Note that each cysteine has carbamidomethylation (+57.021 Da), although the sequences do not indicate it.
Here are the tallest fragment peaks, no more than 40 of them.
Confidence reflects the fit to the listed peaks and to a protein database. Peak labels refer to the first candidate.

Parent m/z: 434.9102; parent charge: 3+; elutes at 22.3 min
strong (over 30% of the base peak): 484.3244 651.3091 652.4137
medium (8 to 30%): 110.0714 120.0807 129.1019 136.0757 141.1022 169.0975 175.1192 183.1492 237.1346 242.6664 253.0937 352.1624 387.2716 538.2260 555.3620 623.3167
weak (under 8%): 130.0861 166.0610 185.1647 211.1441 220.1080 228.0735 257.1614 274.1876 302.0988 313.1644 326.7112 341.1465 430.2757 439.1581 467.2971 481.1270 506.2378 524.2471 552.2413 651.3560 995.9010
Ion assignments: 175.1192: y(1), 274.1876: y(2), 387.2716: y(3), 484.3244: y(4), 242.6664: y(4)^2, 555.3620: y(5), 652.4137: y(6), 326.7112: y(6)^2, 237.1346: b(2), 352.1624: b(3), 538.2260: b(5), 651.3091: b(6), 257.1614: y(2)-NH3, 467.2971: y(4)-NH3, 623.3167: a(6), 141.1022: internal-PA-CO, 169.0975: internal-PA, 183.1492: internal-LP-CO, 211.1441: internal-LP, 253.0937: internal-HN[Deamidated], 302.0988: internal-N[Deamidated]EG, 439.1581: internal-HN[Deamidated]EG, 110.0714: immonium H
Sequences that fit:
1. VHN[Deamidated]EGLPAPIVR | near certain
Modified residues: deamidation on N3; Monoisotopic mass: 1301.7092 Da; Precursor mass error: -0.3 ppm; Explained intensity: 82%; Cleavages seen: 9 of 11; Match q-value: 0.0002; Observed mass: 1301.709 Da

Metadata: Proteolytic enzyme: trypsin. MS/MS acquired on Q Exactive.